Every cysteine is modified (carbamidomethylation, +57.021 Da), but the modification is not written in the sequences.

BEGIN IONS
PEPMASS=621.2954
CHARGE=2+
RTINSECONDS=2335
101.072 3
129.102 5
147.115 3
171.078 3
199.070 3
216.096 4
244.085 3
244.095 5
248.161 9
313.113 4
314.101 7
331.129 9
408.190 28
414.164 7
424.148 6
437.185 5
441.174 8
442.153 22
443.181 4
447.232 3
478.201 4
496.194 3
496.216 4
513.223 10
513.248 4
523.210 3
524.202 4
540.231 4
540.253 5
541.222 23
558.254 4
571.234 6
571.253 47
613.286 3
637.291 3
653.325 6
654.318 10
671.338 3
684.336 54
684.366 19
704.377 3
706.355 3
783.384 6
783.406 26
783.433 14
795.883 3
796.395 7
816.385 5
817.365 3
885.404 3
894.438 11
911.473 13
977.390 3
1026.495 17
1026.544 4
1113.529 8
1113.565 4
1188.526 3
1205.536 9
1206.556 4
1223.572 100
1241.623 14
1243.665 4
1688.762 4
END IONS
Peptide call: QSDQVLYCTK
How sure: very high
Calculated mass: 1240.5758 Da; Backbone bonds with an ion: 9 of 9; From protein: Muscle LIM protein 1 (D915_000610, A0A4E0RRF4); Protein positions: 52-61; Protein's organism: Fasciola hepatica
What each peak is:
* 684.34 = y5
* 571.25 = y4
* 408.19 = y3
* 783.41 = y6
* 541.22 = b5-17
* 442.15 = b4-17
* 1026.50 = y8
* 911.47 = y7
* 894.44 = y7-17
* 654.32 = b6-17
* 248.16 = y2
* 331.13 = b3
* 1113.53 = y9
* 441.17 = b4-18
* 314.10 = b3-17
* 653.33 = b6-18
* 437.19 = int LYC
* 129.10 = y1-18
* 244.10 = int DQ
* 816.39 = b7-18
* 216.10 = b2
* 313.11 = b3-18
* 540.23 = b5-18
* 558.25 = b5
* 671.34 = b6
* 817.37 = b7-17
* 977.39 = b8-17
* 101.07 = a1
* 447.23 = y7-18^2+
* 147.12 = y1
* 199.07 = b2-17

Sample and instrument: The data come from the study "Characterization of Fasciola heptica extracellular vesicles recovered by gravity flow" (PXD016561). The sample under study is from Fasciola hepatica. The sample: material: extracellular vesicles from excretory-secretory products; time: adult stage, 5 h culture; extract: gravity flow dialysis isolation. The digesting enzyme was trypsin.